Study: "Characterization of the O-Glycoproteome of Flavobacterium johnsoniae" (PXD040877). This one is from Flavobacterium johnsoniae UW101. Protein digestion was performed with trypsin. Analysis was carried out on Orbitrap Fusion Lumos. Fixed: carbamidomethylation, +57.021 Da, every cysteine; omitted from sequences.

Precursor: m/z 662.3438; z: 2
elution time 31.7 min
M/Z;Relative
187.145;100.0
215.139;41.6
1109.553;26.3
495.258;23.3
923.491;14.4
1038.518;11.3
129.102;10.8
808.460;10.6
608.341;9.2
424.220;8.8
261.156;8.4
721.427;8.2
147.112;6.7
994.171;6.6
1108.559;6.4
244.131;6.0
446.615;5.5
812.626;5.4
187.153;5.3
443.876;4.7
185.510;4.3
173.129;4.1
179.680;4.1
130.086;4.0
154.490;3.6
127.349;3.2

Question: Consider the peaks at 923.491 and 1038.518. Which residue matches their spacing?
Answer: The residue matching the gap of 115.027 is aspartate (D), residue mass 115.027.

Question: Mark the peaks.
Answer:
ion	m/z
y1	147.112
y2	261.156
y3	424.220
y4	495.258
y5	608.341
y6	721.427
y7	808.460
y8	923.491
y9	1038.518
y10	1109.553
b2	215.139
y1-18	129.102
y1-17	130.086
y2-17	244.131
a2	187.145

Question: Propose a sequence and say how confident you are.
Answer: TLADN(+0.98)SIIAYNK
Assignment confidence: 99%